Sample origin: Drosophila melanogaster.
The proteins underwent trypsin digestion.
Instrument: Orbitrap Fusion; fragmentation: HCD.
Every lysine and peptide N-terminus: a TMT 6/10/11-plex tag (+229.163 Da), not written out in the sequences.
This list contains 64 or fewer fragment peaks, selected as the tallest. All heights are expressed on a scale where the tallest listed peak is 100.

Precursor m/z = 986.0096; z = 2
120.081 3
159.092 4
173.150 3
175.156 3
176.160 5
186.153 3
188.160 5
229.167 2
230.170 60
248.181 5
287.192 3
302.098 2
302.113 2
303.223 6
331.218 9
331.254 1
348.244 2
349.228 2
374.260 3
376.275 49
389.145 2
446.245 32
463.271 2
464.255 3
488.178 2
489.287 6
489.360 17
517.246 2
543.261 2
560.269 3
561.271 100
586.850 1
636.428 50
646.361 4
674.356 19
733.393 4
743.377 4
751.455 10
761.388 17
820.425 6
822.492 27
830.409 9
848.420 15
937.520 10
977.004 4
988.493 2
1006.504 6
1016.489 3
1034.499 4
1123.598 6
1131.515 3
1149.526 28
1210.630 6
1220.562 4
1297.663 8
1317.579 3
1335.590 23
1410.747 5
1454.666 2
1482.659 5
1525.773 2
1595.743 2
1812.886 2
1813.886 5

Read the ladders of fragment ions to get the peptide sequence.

The neutral mass calculated from the precursor m/z 986.0096 and charge 2+ is 1970.005 Da.

y series (read from the C-terminus; start 19.018, water plus a proton):
y1 376.275: +357.257 = K(+229.16)
y2 489.360: +113.085 = L/I
y3 636.428: +147.068 = F
y4 751.455: +115.027 = D
y5 822.492: +71.037 = A
y6 937.520: +115.028 = D
y7 1123.598: +186.078 = W
y8 1210.630: +87.032 = S
y9 1297.663: +87.033 = S
y10 1410.747: +113.084 = L/I
y11 1525.773: +115.026 = D
Interval from the last y ion to the full peptide (MH+): 445.24 = a mass that would fit C + L/I, or D + T, or E + S, after taking off the terminal +229.16

b ions: N-terminus first, starting mass one proton (1.007):
b1 331.218: +330.211 = T with the terminal +229.16
b2 446.245: +115.027 = D
b3 561.271: +115.026 = D
b4 674.356: +113.085 = L/I
b5 761.388: +87.032 = S
b6 848.420: +87.032 = S
b7 1034.499: +186.079 = W
b8 1149.526: +115.027 = D
b9 1220.562: +71.036 = A
b10 1335.590: +115.028 = D
b11 1482.659: +147.069 = F
b12 1595.743: +113.084 = L/I
MH+ less water exceeds the last b ion by 357.26, corresponding to K(+229.16)

matched_peptide = TDDISSWDADFLK; calculated_mass = 1970.004 Da. The steps do not tell L from I, so the letters chosen there are not shown by the ladders.

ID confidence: 0.99
Annotated peaks:
120.081: Imm-F
159.092: Imm-W
230.170: intact tag
302.098: DAD internal
302.113: WD internal
303.223: a1
331.218: b1
376.275: y1
389.145: SWD internal
446.245: b2
488.178: WDAD internal
489.360: y2
543.261: b3-H2O
561.271: b3
636.428: y3
646.361: a4
674.356: b4
733.393: a5
743.377: b5-H2O
751.455: y4
761.388: b5
820.425: a6
822.492: y5
830.409: b6-H2O
848.420: b6
937.520: y6
977.004: prec-H2O++
1006.504: a7
1016.489: b7-H2O
1034.499: b7
1123.598: y7
1131.515: b8-H2O
1149.526: b8
1210.630: y8
1220.562: b9
1297.663: y9
1317.579: b10-H2O
1335.590: b10
1410.747: y10
1454.666: a11
1482.659: b11
1525.773: y11
1595.743: b12